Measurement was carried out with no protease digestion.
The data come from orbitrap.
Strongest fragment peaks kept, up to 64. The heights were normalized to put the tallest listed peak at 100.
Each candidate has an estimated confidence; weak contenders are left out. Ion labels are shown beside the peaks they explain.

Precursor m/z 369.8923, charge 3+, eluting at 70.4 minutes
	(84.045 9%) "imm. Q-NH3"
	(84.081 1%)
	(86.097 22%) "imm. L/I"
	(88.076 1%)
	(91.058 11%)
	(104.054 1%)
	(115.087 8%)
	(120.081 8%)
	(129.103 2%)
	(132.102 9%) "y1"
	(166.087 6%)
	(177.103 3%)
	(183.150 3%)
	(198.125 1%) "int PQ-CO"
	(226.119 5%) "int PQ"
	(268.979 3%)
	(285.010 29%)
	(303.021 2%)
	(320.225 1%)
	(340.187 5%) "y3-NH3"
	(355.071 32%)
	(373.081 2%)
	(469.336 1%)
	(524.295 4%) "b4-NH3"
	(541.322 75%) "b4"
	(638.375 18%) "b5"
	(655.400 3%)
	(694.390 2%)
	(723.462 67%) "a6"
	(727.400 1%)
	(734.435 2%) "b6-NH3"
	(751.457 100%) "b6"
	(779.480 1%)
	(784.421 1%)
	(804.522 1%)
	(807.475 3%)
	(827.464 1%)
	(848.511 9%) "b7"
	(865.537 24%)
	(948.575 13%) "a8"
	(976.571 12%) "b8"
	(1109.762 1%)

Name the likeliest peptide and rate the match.
RRLDPIPQL [near certain]

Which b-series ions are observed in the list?
b4, b5, b6, b7 and b8.

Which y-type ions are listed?
y1.

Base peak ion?
The peak at m/z 751.457 belongs to b6, i.e. the first 6 residues (RRLDPI), charge 1+.